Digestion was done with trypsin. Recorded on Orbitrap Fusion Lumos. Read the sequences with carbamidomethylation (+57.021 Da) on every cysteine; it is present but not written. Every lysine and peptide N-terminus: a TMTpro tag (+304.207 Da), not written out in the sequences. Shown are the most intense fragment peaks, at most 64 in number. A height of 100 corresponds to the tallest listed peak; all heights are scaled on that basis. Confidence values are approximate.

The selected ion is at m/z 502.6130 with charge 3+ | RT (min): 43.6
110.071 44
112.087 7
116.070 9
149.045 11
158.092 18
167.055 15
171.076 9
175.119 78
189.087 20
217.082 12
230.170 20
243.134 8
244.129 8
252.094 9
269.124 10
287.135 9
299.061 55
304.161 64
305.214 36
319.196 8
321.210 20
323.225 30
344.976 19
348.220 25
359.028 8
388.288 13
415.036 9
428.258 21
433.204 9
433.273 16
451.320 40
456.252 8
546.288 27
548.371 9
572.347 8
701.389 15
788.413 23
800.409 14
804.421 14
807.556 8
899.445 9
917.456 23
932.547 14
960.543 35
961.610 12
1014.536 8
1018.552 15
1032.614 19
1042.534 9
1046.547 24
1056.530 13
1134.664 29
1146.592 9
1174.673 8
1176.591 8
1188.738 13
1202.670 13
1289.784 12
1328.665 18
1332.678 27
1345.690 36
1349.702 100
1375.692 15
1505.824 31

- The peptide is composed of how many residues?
  The peptide is 9 residues long.

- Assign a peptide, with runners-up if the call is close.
  QRELEIEER
Confidence: secure, 99%

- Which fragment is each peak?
  y1 +R at 175.119; y2 +E at 304.161; y3 +E at 433.204; y4 +I at 546.288; y6 +LE at 788.413; y7 +E at 917.456; b1 +Q at 433.273; b5 at 960.543; b7 +IE at 1202.670; y1-NH3 at 158.092; y2-NH3 at 287.135; y7-H2O at 899.445; y8-NH3 at 1056.530; b2-NH3 at 572.347; b3-NH3 at 701.389; a5 at 932.547; a7 at 1174.673; precursor at 1505.824; imm. R-NH3 at 112.087; cleaved tag at 305.214

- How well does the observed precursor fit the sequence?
  The m/z calculates to 502.6129, so the error is +0.1 ppm.

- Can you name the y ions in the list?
  y1, y2, y3, y4, y6 and y7.

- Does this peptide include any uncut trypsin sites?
  Yes; the enzyme missed 1, after R2.

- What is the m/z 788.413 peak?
  m/z: 788.413 | Ion: y6 | Description: the last 6 residues (LEIEER), charge 1+